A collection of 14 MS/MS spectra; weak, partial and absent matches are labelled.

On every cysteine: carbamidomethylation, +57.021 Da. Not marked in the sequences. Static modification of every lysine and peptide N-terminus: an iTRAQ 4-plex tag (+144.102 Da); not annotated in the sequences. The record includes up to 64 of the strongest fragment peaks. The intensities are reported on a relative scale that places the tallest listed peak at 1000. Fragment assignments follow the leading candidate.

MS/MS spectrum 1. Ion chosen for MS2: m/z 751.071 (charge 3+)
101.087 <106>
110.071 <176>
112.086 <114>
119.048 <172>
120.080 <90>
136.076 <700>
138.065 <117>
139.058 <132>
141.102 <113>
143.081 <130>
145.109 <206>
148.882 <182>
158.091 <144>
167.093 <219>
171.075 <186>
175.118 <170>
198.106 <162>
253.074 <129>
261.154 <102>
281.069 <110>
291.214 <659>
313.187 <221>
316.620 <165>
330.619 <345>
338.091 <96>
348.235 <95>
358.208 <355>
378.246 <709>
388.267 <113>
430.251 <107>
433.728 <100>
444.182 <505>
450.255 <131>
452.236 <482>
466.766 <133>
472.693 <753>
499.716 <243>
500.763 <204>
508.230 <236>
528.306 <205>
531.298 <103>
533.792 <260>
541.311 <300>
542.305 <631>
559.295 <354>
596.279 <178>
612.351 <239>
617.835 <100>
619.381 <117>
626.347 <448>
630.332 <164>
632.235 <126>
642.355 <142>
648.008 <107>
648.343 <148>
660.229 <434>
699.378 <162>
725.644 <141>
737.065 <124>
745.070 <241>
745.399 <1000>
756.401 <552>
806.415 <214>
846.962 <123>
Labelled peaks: 175.118 (y1), 198.106 (y3++), 596.279 (y6), 806.415 (y8), 452.236 (y9++), 500.763 (y10++), 846.962 (y17++), 430.251 (b2), 559.295 (b3), 630.332 (b4), 542.305 (b8++), 626.347 (b10++), 158.091 (y1-NH3), 533.792 (b8-NH3++), 617.835 (b10-NH3++), 531.298 (a3), 745.070 (prec-H2O+++), 745.399 (prec-NH3+++), 112.086 (imm. R-NH3), 136.076 (imm. Y), 145.109 (intact tag)
Sequence: REEAPSLRPAPPPISGGGYR
Assignment confidence: very high

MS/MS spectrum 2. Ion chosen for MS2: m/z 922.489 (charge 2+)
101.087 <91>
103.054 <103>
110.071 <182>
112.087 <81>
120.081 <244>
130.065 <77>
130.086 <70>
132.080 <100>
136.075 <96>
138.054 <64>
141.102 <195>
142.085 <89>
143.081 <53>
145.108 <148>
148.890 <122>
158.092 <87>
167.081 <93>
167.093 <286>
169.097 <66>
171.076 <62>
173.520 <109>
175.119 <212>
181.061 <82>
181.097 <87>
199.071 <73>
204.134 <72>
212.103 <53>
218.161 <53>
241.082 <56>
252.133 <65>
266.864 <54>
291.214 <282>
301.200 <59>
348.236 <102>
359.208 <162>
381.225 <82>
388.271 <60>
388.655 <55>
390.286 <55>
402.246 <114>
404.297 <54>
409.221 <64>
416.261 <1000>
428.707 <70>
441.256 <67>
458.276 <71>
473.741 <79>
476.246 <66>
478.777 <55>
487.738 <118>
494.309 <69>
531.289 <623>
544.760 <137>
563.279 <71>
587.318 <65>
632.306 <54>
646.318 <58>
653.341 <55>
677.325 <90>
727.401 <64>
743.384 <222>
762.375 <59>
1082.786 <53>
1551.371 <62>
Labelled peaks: 175.119 (y1), 416.261 (y3), 531.289 (y4), 646.318 (y5), 743.384 (y12++), 359.208 (b2), 458.276 (b3), 587.318 (b4), 158.092 (y1-NH3), 112.087 (imm. R-NH3), 145.108 (intact tag)
Sequence: VDVERDNLLDDLQR
Assignment confidence: very high

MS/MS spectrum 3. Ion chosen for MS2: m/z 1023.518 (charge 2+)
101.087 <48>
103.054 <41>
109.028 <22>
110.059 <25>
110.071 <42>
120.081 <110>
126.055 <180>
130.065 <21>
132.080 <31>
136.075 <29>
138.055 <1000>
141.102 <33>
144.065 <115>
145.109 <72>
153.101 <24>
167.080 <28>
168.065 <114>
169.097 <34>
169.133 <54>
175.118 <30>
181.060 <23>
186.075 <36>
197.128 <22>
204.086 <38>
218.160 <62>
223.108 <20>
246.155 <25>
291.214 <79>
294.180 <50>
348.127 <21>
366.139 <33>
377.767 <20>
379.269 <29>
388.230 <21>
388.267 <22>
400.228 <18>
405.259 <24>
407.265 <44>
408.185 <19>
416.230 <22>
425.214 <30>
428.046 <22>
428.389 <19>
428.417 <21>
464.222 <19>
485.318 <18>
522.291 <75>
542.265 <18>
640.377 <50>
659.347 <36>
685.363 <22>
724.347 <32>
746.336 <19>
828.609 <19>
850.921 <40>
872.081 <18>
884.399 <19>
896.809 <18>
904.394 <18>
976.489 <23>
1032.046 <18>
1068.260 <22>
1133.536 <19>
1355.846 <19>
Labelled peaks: 175.118 (y1), 425.214 (y3), 685.363 (y5), 976.489 (y8), 246.155 (b1), 640.377 (b5), 408.185 (y3-NH3), 218.160 (a1), 120.081 (imm. F), 136.075 (imm. Y), 145.109 (intact tag)
Sequence: TTPPVLDSDGSFFLYSR
Assignment confidence: high

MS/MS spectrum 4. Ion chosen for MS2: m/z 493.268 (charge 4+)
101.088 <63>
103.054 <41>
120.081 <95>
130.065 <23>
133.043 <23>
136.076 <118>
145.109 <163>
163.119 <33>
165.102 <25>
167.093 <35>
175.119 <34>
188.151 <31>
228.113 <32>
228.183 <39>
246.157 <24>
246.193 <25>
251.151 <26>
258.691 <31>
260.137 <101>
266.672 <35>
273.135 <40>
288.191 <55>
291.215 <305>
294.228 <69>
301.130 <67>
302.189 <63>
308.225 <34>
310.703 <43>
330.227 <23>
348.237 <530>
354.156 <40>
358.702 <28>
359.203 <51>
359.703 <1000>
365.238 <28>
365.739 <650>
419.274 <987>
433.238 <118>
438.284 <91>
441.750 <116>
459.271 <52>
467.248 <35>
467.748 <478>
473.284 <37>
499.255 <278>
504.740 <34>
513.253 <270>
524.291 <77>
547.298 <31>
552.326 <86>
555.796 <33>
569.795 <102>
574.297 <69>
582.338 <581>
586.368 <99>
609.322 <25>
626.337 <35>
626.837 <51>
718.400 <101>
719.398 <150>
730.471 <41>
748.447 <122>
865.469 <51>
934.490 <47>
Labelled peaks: 291.215 (y1), 348.237 (y2), 419.274 (y3), 582.338 (y4), 719.398 (y5), 473.284 (y7++), 626.837 (y9++), 260.137 (b1), 266.672 (b2++), 302.189 (b3++), 718.400 (b4), 359.703 (b4++), 865.469 (b5), 433.238 (b5++), 513.253 (b6++), 569.795 (b7++), 626.337 (b8++), 330.227 (y2-H2O), 504.740 (b6-NH3++), 251.151 (internal-IH), 273.135 (internal-HY-CO), 301.130 (internal-HY), 459.271 (internal-KAD), 120.081 (imm. F), 133.043 (imm. C(cam)), 136.076 (imm. Y), 145.109 (intact tag)
Sequence: DKADFCIIHYAGK
Assignment confidence: very high

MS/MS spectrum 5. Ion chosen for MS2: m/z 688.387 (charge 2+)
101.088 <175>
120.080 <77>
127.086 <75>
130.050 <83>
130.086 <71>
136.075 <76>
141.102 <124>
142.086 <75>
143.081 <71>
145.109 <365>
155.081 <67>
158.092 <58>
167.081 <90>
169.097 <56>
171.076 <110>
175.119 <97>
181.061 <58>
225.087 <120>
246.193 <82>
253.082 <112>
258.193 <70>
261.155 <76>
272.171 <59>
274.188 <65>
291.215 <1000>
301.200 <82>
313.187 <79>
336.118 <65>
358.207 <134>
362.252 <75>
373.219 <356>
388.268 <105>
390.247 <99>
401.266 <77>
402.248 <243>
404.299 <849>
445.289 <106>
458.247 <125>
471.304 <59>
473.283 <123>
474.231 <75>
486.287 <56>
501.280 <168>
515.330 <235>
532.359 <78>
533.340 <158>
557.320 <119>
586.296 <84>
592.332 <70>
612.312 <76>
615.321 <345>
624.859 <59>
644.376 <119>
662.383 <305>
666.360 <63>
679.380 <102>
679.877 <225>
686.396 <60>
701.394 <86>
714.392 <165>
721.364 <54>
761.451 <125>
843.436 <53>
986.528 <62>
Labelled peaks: 291.215 (y1), 404.299 (y2), 533.340 (y3), 662.383 (y4), 761.451 (y5), 258.193 (b1), 373.219 (b2), 501.280 (b3), 615.321 (b4), 714.392 (b5), 843.436 (b6), 274.188 (y1-NH3), 515.330 (y3-H2O), 644.376 (y4-H2O), 986.528 (y7-NH3), 473.283 (a3), 686.396 (a5), 679.380 (prec-H2O++), 679.877 (prec-NH3++), 145.109 (intact tag)
Sequence: IDQNVEELK
Assignment confidence: very high

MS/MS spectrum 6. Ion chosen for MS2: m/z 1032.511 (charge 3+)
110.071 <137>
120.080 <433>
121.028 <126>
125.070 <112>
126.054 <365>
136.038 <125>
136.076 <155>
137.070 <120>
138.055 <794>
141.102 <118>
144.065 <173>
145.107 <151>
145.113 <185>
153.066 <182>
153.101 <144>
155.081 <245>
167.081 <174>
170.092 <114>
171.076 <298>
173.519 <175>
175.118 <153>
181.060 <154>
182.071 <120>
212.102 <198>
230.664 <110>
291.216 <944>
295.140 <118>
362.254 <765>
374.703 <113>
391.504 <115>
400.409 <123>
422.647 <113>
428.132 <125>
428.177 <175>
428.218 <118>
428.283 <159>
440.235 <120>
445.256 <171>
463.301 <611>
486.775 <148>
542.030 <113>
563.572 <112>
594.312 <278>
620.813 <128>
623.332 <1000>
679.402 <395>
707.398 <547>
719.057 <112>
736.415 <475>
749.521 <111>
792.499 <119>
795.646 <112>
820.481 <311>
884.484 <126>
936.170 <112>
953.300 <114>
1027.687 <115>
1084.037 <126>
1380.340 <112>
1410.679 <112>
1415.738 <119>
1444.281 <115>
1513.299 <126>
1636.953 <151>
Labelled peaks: 291.216 (y1), 362.254 (y2), 463.301 (y3), 623.332 (y4), 736.415 (y5), 440.235 (b3), 594.312 (b5), 707.398 (b6), 820.481 (b7), 445.256 (b8-H2O++), 679.402 (a6), 155.081 (internal-GP), 212.102 (internal-PN), 110.071 (imm. H), 120.080 (imm. F)
Sequence: HTGPGILSM(ox)ANAGPNTNGSQFFICTAK
Assignment confidence: high

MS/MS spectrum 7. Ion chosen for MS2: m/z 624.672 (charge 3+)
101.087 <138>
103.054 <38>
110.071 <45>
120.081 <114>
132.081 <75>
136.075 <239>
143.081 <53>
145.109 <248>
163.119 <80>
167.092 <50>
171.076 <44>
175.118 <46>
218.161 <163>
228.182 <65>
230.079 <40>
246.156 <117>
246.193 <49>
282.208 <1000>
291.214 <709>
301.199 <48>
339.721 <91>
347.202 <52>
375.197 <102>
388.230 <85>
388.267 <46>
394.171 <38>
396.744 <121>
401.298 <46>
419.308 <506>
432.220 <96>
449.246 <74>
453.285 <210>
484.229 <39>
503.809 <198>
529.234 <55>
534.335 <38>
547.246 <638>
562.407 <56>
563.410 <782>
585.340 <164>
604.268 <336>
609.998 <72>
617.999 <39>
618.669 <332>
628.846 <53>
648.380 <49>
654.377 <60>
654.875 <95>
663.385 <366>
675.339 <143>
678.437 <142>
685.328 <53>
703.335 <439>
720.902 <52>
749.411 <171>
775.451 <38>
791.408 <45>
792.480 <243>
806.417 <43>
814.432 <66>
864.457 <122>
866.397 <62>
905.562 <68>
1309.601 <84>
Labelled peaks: 291.214 (y1), 563.410 (y2), 282.208 (y2++), 678.437 (y3), 339.721 (y3++), 792.480 (y4), 396.744 (y4++), 905.562 (y5), 453.285 (y5++), 503.809 (y6++), 585.340 (y7++), 663.385 (y9++), 720.902 (y10++), 749.411 (y11++), 246.156 (b1), 375.197 (b2), 432.220 (b3), 547.246 (b4), 604.268 (b5), 703.335 (b6), 866.397 (b7), 1309.601 (b11), 791.408 (b12++), 775.451 (y4-NH3), 388.230 (y4-NH3++), 654.377 (y9-H2O++), 654.875 (y9-NH3++), 529.234 (b4-H2O), 685.328 (b6-H2O), 218.161 (a1), 347.202 (a2), 675.339 (a6), 618.669 (prec-H2O+++), 136.075 (imm. Y), 145.109 (intact tag)
Sequence: TEGDGVYTLNDKK
Assignment confidence: very high

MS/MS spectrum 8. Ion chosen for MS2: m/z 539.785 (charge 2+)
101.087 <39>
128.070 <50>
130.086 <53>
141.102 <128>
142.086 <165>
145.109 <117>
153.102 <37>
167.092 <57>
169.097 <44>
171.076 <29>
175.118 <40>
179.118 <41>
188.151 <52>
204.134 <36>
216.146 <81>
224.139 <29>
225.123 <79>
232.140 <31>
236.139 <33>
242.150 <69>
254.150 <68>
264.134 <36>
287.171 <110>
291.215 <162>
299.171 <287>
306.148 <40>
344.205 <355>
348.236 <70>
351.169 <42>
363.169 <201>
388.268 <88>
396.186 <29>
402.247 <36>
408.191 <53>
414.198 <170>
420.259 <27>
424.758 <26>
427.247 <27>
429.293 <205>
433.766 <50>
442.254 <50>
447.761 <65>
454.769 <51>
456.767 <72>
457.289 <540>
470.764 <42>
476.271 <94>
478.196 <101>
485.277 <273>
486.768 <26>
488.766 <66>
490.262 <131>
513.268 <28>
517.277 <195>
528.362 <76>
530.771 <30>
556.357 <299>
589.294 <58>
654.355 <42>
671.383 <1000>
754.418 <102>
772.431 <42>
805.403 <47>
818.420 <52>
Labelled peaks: -
Sequence: no peptide assigned

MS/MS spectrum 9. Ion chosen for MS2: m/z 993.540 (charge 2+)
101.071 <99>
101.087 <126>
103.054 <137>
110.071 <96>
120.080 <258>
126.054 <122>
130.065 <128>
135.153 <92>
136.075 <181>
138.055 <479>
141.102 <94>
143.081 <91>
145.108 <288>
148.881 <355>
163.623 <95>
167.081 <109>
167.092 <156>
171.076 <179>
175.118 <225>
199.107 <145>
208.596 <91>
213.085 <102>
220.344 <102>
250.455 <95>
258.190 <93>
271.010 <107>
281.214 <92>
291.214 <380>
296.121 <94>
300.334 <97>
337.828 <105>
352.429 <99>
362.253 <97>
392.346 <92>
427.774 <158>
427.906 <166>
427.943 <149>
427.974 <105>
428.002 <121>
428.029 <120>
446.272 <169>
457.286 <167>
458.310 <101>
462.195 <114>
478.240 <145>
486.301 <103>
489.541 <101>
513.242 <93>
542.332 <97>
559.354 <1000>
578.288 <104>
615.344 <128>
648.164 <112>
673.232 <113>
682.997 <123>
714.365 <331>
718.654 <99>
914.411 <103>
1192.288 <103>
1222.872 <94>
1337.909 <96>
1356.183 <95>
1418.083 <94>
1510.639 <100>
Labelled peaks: 175.118 (y1), 446.272 (y4), 559.354 (y5), 258.190 (b1), 486.301 (b3), 615.344 (b4), 714.365 (b11++), 542.332 (y5-NH3), 458.310 (a3), 101.071 (imm. Q), 145.108 (intact tag)
Sequence: LEVERDNLAQDLATVR
Assignment confidence: high

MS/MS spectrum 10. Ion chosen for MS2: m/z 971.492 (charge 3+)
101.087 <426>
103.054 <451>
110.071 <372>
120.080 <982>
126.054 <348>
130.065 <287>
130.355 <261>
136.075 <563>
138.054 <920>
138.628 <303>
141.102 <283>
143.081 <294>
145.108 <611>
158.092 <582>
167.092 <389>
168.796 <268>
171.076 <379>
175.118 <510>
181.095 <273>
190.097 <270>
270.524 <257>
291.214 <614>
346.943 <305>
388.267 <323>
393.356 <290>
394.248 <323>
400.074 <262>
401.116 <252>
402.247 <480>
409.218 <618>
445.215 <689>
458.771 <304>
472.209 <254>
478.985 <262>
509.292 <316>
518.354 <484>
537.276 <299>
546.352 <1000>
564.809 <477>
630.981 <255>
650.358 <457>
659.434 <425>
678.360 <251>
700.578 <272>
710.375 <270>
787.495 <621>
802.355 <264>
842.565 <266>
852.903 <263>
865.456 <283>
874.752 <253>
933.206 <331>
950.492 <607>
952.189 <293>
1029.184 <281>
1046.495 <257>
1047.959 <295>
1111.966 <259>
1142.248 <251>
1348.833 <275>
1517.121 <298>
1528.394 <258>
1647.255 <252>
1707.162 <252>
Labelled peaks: 175.118 (y1), 409.218 (y3), 537.276 (y4), 650.358 (y5), 865.456 (y7), 546.352 (b2), 659.434 (b3), 787.495 (b4), 394.248 (b4++), 458.771 (b5++), 158.092 (y1-NH3), 518.354 (a2), 120.080 (imm. F), 145.108 (intact tag)
Sequence: EKLQEEM(ox)LQREEAENTLQSFR
Assignment confidence: high

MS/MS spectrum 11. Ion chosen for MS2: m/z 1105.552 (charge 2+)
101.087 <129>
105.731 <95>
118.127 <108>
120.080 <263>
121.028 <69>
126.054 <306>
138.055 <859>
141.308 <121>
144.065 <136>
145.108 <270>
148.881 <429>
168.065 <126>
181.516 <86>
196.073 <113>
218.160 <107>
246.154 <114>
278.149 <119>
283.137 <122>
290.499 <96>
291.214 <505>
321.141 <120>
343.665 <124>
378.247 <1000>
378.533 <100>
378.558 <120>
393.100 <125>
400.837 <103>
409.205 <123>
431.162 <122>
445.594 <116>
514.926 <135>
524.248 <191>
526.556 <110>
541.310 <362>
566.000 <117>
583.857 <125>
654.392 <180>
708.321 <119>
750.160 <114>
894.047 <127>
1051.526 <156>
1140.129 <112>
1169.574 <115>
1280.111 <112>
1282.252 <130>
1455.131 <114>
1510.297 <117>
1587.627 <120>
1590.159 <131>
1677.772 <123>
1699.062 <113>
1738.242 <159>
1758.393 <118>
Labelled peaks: 291.214 (y1), 378.247 (y2), 654.392 (y4), 246.154 (b1), 541.310 (b4), 218.160 (a1), 120.080 (imm. F), 145.108 (intact tag)
Sequence: TTPPM(ox)LDSDGSFFLYSK
Assignment confidence: high

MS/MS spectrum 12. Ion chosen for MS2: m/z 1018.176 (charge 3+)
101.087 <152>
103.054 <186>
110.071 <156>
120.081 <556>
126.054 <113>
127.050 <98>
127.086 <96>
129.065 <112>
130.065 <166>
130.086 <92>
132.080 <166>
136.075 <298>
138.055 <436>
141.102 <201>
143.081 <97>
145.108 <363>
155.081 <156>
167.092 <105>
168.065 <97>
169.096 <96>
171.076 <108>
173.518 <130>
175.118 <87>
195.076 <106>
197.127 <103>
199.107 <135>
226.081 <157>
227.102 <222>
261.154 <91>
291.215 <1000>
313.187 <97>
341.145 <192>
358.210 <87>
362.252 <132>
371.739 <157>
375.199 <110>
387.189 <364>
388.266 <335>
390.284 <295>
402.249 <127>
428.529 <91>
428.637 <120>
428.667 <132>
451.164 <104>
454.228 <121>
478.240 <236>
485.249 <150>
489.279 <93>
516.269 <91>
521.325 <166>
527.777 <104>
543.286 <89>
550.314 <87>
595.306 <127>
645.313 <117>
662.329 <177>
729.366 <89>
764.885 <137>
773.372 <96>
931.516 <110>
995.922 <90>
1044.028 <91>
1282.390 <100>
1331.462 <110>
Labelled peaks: 291.215 (y1), 390.284 (y2), 521.325 (y3), 931.516 (y7), 516.269 (b3), 645.313 (b4), 773.372 (b5), 387.189 (b5++), 485.249 (b7-H2O++), 110.071 (imm. H), 120.081 (imm. F), 136.075 (imm. Y), 145.108 (intact tag)
Sequence: AYHEQLTVAEITNACFEPANQMVK
Assignment confidence: high

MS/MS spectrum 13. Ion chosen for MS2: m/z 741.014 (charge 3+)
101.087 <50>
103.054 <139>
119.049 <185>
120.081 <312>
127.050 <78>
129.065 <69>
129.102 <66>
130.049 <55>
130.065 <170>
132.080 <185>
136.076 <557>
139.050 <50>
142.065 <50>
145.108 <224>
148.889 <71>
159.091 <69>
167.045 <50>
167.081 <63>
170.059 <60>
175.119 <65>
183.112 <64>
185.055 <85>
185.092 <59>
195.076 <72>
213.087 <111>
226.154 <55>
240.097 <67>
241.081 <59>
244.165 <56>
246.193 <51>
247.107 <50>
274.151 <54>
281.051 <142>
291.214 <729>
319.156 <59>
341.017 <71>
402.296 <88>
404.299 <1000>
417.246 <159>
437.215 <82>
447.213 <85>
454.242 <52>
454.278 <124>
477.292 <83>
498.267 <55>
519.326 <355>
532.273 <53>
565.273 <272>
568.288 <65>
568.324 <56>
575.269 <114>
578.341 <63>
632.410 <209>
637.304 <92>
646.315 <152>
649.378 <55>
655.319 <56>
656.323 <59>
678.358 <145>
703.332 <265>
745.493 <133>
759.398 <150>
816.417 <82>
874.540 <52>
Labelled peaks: 175.119 (y1), 417.246 (y3), 532.273 (y4), 646.315 (y5), 759.398 (y6), 274.151 (b1), 437.215 (b2), 565.273 (b3), 678.358 (b4), 136.076 (imm. Y), 145.108 (intact tag)
Sequence: EYQLNDSAAYYLNDLER
Assignment confidence: high

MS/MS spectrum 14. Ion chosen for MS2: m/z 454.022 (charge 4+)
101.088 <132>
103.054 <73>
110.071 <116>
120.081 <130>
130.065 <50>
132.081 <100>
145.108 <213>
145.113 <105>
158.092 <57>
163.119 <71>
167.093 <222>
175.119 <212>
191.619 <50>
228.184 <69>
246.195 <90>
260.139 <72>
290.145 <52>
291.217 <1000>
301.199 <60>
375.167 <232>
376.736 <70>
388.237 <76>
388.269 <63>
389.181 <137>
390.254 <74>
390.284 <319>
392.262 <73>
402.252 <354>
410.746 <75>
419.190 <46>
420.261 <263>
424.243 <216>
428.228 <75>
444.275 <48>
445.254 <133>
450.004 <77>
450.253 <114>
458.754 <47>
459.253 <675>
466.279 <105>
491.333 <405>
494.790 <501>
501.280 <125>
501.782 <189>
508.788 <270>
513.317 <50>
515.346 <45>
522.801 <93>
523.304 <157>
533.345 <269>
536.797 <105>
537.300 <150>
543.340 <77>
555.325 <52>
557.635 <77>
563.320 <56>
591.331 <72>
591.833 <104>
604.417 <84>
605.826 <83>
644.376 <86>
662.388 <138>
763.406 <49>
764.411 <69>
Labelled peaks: 291.217 (y1), 390.284 (y2), 491.333 (y3), 604.417 (y4), 389.181 (b2), 424.243 (b5++), 501.280 (b7++), 536.797 (b8++), 110.071 (imm. H)
Sequence: EDSVKPGAHLTVK
Assignment confidence: high

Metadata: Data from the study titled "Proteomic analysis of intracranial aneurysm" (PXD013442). The sample is from Homo sapiens. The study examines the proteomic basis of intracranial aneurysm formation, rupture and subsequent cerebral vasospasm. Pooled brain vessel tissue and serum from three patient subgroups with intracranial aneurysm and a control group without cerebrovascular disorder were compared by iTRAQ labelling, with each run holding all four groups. Conditions of this sample: material: brain vessel tissue; groups in itraq mix: control and three intracranial aneurysm subgroups (pooled). The protease here was trypsin. Setup: LTQ Orbitrap, HCD.